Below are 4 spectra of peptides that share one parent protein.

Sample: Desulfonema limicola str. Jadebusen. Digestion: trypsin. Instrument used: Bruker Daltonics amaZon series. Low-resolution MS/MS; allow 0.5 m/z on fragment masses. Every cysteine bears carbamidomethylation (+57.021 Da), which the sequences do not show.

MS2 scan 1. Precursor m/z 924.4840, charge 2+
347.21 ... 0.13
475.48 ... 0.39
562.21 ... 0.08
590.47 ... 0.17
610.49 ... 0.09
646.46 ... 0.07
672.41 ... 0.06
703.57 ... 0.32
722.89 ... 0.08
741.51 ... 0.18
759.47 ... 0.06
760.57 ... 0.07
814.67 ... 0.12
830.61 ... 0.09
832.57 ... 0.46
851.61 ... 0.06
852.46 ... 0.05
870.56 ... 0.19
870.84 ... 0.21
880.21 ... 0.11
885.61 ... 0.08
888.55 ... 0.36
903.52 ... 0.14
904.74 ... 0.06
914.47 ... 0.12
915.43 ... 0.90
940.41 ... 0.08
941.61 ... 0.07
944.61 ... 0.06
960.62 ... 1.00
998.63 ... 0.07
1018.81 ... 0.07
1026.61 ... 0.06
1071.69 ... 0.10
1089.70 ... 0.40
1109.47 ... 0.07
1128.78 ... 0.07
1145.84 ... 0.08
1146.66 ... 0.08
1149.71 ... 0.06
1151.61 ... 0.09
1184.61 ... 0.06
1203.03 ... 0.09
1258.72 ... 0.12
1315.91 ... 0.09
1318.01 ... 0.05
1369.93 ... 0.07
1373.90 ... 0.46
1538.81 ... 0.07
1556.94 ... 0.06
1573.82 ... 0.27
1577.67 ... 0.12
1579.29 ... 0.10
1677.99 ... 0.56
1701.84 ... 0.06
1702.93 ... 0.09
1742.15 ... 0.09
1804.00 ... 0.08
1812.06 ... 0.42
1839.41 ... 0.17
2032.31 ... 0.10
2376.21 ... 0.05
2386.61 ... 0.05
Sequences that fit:
1) GLTTCLLEGAELDAEKK: very high, 99%
Fragment ions: y4 = 475.48, y5 = 590.47, y6 = 703.57, y7 = 832.57, y8 = 903.52, y9 = 960.62, y10 = 1089.70, y12 = 1315.91, y15 = 1677.99, b6 = 646.46, b7 = 759.47, b8 = 888.55, b11 = 1145.84, b12 = 1258.72, b13 = 1373.90, b15 = 1573.82, b16 = 1701.84, b16(2+) = 851.61, y8-18 = 885.61, y10-18 = 1071.69, y11-18 = 1184.61, y15-18(2+) = 830.61, b7-18 = 741.51, b8-18 = 870.56, b10-18 = 998.63, b15-17 = 1556.94, p-18(2+) = 915.43

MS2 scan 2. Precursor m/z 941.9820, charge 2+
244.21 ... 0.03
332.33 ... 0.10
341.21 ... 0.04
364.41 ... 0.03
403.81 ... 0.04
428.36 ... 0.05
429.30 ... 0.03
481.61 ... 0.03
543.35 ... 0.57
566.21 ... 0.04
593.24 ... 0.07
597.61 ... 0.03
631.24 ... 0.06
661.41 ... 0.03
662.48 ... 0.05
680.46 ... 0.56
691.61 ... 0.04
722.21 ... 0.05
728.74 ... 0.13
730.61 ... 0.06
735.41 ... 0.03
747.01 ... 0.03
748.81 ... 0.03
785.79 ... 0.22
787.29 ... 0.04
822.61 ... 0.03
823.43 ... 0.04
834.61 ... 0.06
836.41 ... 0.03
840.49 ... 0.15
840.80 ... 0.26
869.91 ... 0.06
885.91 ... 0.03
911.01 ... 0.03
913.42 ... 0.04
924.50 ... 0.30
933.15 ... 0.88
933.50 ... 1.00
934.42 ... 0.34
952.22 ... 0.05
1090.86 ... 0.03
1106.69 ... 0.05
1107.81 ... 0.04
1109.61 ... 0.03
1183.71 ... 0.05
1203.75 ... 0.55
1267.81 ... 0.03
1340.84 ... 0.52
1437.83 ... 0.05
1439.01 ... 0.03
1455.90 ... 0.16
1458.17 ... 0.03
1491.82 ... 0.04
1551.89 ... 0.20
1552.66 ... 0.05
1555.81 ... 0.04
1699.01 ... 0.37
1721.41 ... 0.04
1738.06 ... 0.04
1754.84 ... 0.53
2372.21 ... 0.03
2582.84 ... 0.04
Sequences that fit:
1) IAKDDHPGVQMVMEQGK: very high, 99%
Fragment ions: y3 = 332.33, y6 = 691.61, y7 = 822.61, y10 = 1106.69, y11 = 1203.75, y12 = 1340.84, y13 = 1455.90, y13(2+) = 728.74, y14(2+) = 785.79, y15 = 1699.01, b4 = 428.36, b5 = 543.35, b6 = 680.46, b8 = 834.61, b14 = 1551.89, b15(2+) = 840.80, y13-18 = 1437.83, b6-18 = 662.48, p-18(2+) = 933.15, y13-18 M+1 = 1439.01

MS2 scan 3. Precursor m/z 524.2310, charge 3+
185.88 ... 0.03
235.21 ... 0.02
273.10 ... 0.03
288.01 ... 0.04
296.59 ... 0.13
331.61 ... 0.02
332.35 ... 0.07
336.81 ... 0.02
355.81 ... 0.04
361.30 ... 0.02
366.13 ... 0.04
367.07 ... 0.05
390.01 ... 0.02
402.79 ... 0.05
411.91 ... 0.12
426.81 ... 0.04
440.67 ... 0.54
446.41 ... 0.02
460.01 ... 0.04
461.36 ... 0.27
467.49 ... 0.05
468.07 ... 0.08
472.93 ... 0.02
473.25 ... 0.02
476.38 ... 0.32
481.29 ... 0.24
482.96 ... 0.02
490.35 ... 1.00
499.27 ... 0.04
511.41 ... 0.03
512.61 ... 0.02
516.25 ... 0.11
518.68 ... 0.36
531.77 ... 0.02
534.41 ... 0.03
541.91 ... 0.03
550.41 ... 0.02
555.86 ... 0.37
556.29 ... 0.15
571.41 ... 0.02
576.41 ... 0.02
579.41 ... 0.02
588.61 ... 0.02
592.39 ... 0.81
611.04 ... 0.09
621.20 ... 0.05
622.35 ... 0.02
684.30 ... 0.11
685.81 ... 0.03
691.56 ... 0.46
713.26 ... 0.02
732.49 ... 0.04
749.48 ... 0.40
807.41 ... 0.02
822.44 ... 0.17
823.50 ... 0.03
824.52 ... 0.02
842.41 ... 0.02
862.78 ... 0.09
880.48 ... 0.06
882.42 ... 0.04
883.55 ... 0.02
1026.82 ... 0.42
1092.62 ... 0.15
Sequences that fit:
1) DDHPGVQMVMEQGK: very high, 99%
Fragment ions: y3 = 332.35, y4 = 461.36, y5 = 592.39, y5(2+) = 296.59, y6 = 691.56, y7 = 822.44, y7(2+) = 411.91, b7 = 749.48, b8 = 880.48, b8(2+) = 440.67, b9(2+) = 490.35, b10(2+) = 555.86, b12(2+) = 684.30, b9-18(2+) = 481.29, b10-18 = 1092.62, p-18(3+) = 518.68, y7 M+1 = 823.50

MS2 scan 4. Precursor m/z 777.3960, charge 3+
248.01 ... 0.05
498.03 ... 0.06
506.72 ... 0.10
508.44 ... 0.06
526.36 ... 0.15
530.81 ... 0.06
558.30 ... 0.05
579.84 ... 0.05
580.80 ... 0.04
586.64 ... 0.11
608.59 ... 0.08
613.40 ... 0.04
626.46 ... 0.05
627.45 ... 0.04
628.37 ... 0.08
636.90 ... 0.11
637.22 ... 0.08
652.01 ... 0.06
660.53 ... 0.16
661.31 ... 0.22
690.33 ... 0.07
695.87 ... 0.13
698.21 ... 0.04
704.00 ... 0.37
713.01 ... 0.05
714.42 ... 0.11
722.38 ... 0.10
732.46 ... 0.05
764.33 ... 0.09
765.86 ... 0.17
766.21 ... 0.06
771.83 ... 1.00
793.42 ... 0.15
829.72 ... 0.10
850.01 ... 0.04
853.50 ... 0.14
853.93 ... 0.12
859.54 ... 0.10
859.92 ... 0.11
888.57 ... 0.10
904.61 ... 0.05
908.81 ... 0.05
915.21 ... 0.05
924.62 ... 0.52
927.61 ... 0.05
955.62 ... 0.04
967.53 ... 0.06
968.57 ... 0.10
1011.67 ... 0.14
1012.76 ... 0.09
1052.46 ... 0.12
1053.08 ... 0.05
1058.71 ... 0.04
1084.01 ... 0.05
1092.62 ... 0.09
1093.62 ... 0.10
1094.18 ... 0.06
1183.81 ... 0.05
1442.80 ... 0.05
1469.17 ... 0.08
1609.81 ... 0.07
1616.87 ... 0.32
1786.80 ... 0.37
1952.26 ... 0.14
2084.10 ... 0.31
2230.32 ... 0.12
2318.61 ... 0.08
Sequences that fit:
1) VQGDLIMMGIGGFSPLTSFMTK: very high, 99%
Fragment ions: y4 = 526.36, y5 = 613.40, y6 = 714.42, y8 = 924.62, y9 = 1011.67, y9(2+) = 506.72, y10(2+) = 579.84, y11(2+) = 608.59, y12(2+) = 636.90, y14 = 1442.80, y20(2+) = 1052.46, b6 = 626.46, b8 = 888.57, b10 = 1058.71, b11(2+) = 558.30, b13(2+) = 660.53, b14(2+) = 704.00, b16 = 1616.87, b17(2+) = 859.92, b19 = 1952.26, b21(2+) = 1092.62, y4-18 = 508.44, y14-18(2+) = 713.01, b9-18 = 927.61, b19-18(2+) = 967.53, p-18(3+) = 771.83, y9 M+1 = 1012.76

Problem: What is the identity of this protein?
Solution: sulfate adenylyltransferase (sat, A0A975BEK4).

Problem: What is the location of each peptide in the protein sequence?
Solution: GLTTCLLEGAELDAEKK (12-28), VQGDLIMMGIGGFSPLTSFMTK (42-63), IAKDDHPGVQMVMEQGK (147-163), DDHPGVQMVMEQGK (150-163).

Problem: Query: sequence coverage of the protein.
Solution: 56 of 418 residues; coverage 13%.